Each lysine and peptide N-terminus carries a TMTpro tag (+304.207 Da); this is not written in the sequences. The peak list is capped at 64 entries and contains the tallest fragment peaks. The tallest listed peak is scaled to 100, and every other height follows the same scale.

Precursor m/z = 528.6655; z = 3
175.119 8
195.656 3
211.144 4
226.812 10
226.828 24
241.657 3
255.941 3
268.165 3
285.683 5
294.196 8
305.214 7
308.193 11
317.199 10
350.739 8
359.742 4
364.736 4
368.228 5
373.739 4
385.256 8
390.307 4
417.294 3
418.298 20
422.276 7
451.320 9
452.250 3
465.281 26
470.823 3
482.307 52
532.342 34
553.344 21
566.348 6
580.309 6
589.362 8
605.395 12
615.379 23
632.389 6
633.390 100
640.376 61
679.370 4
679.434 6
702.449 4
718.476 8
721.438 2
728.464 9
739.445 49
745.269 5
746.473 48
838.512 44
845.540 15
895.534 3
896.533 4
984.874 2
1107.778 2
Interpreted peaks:
175.119 y1
211.144 internal PL
241.657 y4++
305.214 cleaved tag
368.228 y3-NH3
385.256 y3
390.307 a1
418.298 b1
465.281 y4-NH3
482.307 y4
532.342 b2
553.344 y5
605.395 a3
615.379 b3-H2O
633.390 b3
640.376 y6
718.476 a4
721.438 y7-H2O
728.464 b4-H2O
739.445 y7
746.473 b4
838.512 y8
845.540 b5
Match: INTIVVSAPPLR
Match confidence: 0.99
Next best: none in contention
Mods: only the fixed ones; Molecular formula: C66[13C]7H127N17[15N]2O19; Mass error: +1.0 ppm; Share of listed intensity explained: 76%; Backbone bonds with an ion: 10 of 11; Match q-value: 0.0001; Residues the ladder does not order: P10-L11

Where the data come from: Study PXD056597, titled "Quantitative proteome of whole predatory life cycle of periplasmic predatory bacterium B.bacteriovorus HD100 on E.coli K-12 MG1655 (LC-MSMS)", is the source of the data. Sample species: Bdellovibrio bacteriovorus HD100. Sample conditions: strain: HD100 and K-12 MG1655; material: cell pellet; genotype: wild type; medium: Ca/HEPES buffer. The proteins underwent trypsin digestion. Analysis was carried out on Orbitrap Fusion Lumos.